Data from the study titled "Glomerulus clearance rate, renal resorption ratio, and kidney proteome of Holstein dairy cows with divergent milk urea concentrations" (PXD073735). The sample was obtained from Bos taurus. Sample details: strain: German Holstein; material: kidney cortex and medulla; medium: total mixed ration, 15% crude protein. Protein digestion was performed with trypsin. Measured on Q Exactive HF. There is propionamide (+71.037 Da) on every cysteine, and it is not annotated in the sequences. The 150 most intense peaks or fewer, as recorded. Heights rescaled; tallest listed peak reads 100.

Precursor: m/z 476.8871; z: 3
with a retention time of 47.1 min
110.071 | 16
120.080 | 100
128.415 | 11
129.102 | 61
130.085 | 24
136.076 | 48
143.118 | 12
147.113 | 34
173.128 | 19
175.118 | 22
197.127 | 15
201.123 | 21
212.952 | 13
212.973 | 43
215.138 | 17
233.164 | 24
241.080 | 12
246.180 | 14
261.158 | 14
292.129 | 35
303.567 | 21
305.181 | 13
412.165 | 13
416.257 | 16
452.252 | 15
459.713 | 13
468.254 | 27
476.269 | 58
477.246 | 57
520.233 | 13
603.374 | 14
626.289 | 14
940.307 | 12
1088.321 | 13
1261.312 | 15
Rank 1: YQIDPDACFSAK [confident]
Chemical formula: C63H93N15O21S
Theoretical neutral mass: 1427.6391 Da
Mass error: +0.2 ppm
Bonds covered: 6 of 11
Taxon: Bos taurus
Order not shown by the fragments: Y1-Q2, I3-D4, P5-A7, S10-A11
Labelled peaks:
m/z 120.080: immonium F
m/z 129.102: y(1)-H2O
m/z 130.085: y(1)-NH3
m/z 136.076: immonium Y
m/z 147.113: y(1)
m/z 201.123: y(2)-NH3
m/z 292.129: b(2)
m/z 305.181: y(3)
m/z 452.252: y(4)
m/z 520.233: b(4)
m/z 626.289: y(5)